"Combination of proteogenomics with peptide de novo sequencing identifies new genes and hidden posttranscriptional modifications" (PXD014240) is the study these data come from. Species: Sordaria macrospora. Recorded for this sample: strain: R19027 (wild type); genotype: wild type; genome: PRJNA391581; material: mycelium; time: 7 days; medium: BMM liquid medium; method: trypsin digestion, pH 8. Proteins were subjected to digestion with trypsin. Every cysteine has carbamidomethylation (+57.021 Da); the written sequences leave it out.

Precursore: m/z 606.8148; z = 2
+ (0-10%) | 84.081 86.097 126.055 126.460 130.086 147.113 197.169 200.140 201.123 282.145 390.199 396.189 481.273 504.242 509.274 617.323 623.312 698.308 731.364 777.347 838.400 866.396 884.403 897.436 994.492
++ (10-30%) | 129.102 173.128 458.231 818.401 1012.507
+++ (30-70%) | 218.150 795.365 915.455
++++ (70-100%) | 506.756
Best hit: SLPPSNLNGDAK - almost certain, 99%
Mods: none
Error: +0.4 ppm
Matched intensity: 81%
Bond coverage: 9 of 11
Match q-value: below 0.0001
Protein's organism: Sordaria macrospora
Matched peaks: 84.081 -> imm K-NH3; 86.097 -> imm L/I; 129.102 -> y1-H2O; 130.086 -> y1-NH3; 147.113 -> y1; 173.128 -> a2; 200.140 -> y2-H2O; 201.123 -> b2; 218.150 -> y2; 282.145 -> internal PPS; 390.199 -> y4; 396.189 -> internal PPSN; 458.231 -> y9^2; 504.242 -> y5; 506.756 -> y10^2; 509.274 -> internal PPSNL; 617.323 -> y6; 623.312 -> internal PPSNLN; 731.364 -> y7; 818.401 -> y8; 897.436 -> y9-H2O; 915.455 -> y9; 994.492 -> y10-H2O; 1012.507 -> y10